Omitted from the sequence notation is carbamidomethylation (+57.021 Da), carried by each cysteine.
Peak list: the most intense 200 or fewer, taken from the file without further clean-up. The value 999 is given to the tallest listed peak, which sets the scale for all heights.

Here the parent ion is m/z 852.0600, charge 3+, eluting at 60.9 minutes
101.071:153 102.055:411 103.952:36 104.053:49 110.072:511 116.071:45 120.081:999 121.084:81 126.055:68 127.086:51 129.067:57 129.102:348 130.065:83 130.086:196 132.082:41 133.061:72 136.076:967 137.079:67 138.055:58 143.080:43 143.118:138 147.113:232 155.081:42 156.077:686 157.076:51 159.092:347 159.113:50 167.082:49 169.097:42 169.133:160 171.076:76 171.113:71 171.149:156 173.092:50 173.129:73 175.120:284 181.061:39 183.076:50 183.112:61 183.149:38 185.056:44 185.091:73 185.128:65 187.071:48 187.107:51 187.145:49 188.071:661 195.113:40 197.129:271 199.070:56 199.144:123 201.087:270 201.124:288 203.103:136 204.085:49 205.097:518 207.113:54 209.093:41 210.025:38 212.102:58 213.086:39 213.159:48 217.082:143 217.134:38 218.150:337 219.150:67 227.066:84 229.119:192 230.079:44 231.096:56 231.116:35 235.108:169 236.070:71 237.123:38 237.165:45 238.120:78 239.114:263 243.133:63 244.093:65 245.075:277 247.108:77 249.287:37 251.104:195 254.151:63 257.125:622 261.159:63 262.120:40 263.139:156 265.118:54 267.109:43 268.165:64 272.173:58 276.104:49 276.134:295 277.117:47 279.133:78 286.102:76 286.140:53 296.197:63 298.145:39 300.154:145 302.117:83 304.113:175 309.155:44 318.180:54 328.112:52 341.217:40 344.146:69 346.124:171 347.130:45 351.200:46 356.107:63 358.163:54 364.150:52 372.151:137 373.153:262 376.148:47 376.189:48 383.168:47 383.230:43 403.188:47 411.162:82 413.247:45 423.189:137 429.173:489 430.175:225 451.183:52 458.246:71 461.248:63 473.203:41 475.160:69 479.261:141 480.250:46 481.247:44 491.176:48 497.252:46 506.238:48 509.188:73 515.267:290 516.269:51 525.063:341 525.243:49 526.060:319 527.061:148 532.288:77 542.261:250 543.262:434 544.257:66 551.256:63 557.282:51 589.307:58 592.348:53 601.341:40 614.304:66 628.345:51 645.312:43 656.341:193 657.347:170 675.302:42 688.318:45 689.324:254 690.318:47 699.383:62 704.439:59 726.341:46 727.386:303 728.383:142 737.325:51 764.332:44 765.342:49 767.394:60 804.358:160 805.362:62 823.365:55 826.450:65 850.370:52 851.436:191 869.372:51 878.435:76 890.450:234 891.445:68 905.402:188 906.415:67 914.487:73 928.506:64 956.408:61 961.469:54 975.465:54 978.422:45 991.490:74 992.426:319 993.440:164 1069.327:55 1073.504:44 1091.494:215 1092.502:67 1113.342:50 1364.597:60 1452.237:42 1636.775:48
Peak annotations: imm E 102.055; imm M 104.053; imm H 110.072; imm F 120.081; imm F M+1 121.084; a2 127.086; y2^2+ 129.067; imm Y 136.076; imm Y M+1 137.079; internal GI-28 143.118; b2 155.081; y1 156.077; internal VS-28 159.113; internal VS-18 169.097; internal GI 171.113; internal VV-28 171.149; internal LA 185.128; internal VS 187.107; internal TD-18 199.070; internal VV 199.144; internal EV-28 201.124; internal TE-28 203.103; internal AY-28 207.113; internal TE-18 213.086; internal TD 217.082; internal ED-18 227.066; internal EV 229.119; internal TE 231.096; internal AY 235.108; internal YT-28 237.123; b3-64 238.120; y2-18 239.114; internal ED 245.075; internal YT-18 247.108; y2 257.125; internal FL 261.159; internal YT 265.118; internal M(ox)AG 276.104; internal STD-18 286.102; internal LGD 286.140; b3 302.117; internal STD 304.113; b4-64 309.155; internal FLG 318.180; internal TED-18 328.112; internal DEV 344.146; internal TED 346.124; internal TED M+1 347.130; internal TDF 364.150; y3 372.151; b4 373.153; internal DFL 376.189; y4-18 411.162; y4 429.173; y4 M+1 430.175; internal STDF 451.183; b6-64 479.261; internal YTED 509.188; a6 515.267; a6 M+1 516.269; b6-18 525.243; y5 542.261; b6 543.262; b7-64 592.348; a7 628.345; b7 656.341; b7 M+1 657.347; y6 689.324; a8 699.383; b8 727.386; b8 M+1 728.383; y7 804.358; y7 M+1 805.362; b9-64 826.450; b9 890.450; y8 905.402; b10 991.490; y9 992.426; y10-18 1073.504; y10 1091.494; y10 M+1 1092.502; b13 1364.597
Candidate peptides:
1. GPM(ox)AGILAYTEDEVVSTDFLGDTH, near certain
Molecular formula: C111H168N26O41S
Precursor mass error: +0.0 ppm

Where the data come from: The sample under study is from Homo sapiens. Experimental condition: material: ejaculated spermatozoa. Method used for fragmentation: HCD.